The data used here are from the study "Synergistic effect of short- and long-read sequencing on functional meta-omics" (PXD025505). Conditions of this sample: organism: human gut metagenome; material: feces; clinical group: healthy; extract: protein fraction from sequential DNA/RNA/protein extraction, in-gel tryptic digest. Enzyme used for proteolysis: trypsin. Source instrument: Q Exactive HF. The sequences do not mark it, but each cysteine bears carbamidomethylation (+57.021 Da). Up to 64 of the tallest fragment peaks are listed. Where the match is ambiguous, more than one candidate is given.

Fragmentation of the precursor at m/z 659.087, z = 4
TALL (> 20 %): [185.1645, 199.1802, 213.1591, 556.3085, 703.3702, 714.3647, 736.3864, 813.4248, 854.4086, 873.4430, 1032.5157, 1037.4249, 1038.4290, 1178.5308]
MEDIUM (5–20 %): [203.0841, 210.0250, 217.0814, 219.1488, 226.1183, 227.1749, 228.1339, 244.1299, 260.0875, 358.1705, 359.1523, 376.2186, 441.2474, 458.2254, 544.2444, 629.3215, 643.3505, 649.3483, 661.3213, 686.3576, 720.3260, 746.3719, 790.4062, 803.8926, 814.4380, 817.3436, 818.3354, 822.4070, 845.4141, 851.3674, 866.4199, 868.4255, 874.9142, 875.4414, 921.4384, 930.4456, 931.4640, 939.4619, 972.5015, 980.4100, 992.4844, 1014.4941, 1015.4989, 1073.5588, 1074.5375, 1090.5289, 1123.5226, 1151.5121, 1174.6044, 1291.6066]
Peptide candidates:
#1 VLNDKWGITDGLM[Oxidation]TTVHSTTATQK [99%]
Elemental formula: C113H185N31O39S
Cleavages seen: 16 of 23
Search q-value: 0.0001
Neutral mass: 2632.319 Da
Stretches of unproven order: N3-K5, G11-L12, T19-A21, T22-K24
Annotated peaks: 185.1645 [a2], 873.4430 [y8], 1032.5157 [y19++], 213.1591 [b2], 736.3864 [y7], 854.4086 [y16++], 813.4248 [b7], 939.4619 [y18++], 746.3719 [y14++], 661.3213 [y12++], 972.5015 [y9], 1073.5588 [y10], 803.8926 [y15++], 376.2186 [y3], 1174.6044 [y11], 358.1705 [int(NDK)], 649.3483 [y6], 930.4456 [y18-H2O++], 629.3215 [y12-CH4SO++], 845.4141 [y23+++], 822.4070 [b15-H2O++]